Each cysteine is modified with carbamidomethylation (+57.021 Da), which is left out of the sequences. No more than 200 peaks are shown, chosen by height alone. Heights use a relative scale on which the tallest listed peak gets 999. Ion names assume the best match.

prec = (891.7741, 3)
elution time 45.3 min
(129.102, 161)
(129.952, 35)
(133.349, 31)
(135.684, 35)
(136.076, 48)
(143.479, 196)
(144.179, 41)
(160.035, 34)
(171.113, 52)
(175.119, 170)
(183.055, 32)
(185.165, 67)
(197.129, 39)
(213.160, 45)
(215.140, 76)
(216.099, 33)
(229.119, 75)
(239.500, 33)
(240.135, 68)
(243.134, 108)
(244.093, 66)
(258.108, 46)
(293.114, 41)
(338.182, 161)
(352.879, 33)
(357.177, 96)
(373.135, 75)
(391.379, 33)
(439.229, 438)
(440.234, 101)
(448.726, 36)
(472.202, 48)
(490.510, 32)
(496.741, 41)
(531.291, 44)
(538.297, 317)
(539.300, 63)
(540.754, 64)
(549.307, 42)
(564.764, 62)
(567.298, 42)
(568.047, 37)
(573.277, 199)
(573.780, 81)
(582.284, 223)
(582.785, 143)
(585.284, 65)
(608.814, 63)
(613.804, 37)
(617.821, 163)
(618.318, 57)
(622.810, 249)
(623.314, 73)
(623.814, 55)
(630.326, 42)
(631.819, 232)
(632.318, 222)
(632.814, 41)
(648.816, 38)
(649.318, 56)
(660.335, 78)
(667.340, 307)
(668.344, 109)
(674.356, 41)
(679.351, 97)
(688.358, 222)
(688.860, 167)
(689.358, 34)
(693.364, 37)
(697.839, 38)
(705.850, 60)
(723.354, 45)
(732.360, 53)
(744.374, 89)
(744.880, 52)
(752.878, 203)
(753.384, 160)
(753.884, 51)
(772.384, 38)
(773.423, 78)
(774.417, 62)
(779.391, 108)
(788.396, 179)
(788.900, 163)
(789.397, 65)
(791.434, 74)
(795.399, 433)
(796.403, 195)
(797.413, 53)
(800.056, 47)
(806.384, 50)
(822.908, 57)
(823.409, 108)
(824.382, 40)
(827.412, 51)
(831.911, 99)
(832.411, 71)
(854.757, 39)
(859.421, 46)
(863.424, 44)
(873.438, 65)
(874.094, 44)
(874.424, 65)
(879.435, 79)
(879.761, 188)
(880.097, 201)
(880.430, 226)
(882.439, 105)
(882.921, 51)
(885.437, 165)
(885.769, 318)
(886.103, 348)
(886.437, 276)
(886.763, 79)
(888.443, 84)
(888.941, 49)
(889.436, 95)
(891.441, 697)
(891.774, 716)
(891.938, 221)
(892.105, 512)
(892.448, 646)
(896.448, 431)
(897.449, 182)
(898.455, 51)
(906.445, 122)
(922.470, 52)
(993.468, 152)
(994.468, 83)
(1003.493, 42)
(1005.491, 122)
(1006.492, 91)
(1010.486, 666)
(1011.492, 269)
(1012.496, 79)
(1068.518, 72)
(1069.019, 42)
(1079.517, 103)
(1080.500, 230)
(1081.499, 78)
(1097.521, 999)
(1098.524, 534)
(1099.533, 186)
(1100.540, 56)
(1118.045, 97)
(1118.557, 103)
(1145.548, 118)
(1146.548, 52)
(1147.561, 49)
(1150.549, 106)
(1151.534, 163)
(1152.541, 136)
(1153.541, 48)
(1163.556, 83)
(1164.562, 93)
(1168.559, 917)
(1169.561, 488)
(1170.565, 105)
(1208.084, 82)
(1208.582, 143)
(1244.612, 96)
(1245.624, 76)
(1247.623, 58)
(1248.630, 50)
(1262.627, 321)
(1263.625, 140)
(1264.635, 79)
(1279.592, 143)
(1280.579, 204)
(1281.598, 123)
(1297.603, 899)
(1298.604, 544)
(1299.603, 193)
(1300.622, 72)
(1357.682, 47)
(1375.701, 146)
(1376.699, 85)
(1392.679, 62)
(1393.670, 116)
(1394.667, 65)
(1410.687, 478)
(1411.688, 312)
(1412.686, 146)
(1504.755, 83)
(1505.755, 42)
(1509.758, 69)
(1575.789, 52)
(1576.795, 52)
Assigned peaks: imm. Y (136.076); y1 (175.119); internal VI-CO (185.165); internal VI (213.160); internal EL-CO (215.140); internal NT (216.099); internal LD (229.119); internal EL (243.134); internal DQ (244.093); internal QE (258.108); internal YE (293.114); y2 (338.182); internal LDQ (357.177); internal DQE (373.135); y3 (439.229); y3+i (440.234); y7^2 (448.726); internal DQEV (472.202); y8-H2O^2 (496.741); y4 (538.297); y4+i (539.300); y9-NH3^2 (540.754); y5 (667.340); y5+i (668.344); y12^2 (705.850); b12-H2O^2 (744.374); b12-H2O^2+i (744.880); y6 (795.399); y6+i (796.403); y6+2i (797.413); b14-H2O^2 (823.409); precursor-H2O^3 (885.769); precursor-H2O^3+i (886.103); precursor-H2O^3+2i (886.437); b15^2 (889.436); precursor^3 (891.774); precursor^3+i (892.105); precursor^3+2i (892.448); y7 (896.448); y7+i (897.449); y7+2i (898.455); y8-NH3 (993.468); y8-NH3+i (994.468); y8 (1010.486); y8+i (1011.492); y8+2i (1012.496); b18^2 (1068.518); b18^2+i (1069.019); y9-H2O (1079.517); y9-NH3 (1080.500); y9-NH3+i (1081.499); y9 (1097.521); y9+i (1098.524); y9+2i (1099.533); y9+3i (1100.540); b19^2 (1118.045); b19^2+i (1118.557); y10-H2O (1150.549); y10-NH3 (1151.534); y10-NH3+i (1152.541); y10-NH3+2i (1153.541); b9 (1164.562); y10 (1168.559); y10+i (1169.561); y10+2i (1170.565); y20^2 (1208.084); y20^2+i (1208.582); y11-H2O (1279.592); y11-NH3 (1280.579); y11 (1297.603); y11+i (1298.604); y11+2i (1299.603); y12-H2O (1392.679); y12-NH3 (1393.670); y12-NH3+i (1394.667); y12 (1410.687); y12+i (1411.688); y12+2i (1412.686); y13 (1509.758)
Top hit: SK[Carbamyl]KYELDQEVIEASNTQEVTYR
Estimated probability: 60%
Other contenders: SKK[Carbamyl]YELDQEVIEASNTQEVTYR (confidence 20%); [Carbamyl]-SKKYELDQEVIEASNTQEVTYR (confidence 5%)
Same sequence; the site is what is uncertain.
From protein: Chromosome condensation protein dpy-27 (dpy-27, P48996)
Protein's organism: Caenorhabditis elegans

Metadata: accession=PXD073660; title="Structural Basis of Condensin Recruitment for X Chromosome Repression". Sample species: Caenorhabditis elegans. Digestion of the proteins employed trypsin. Instrument of acquisition: Orbitrap Ascend.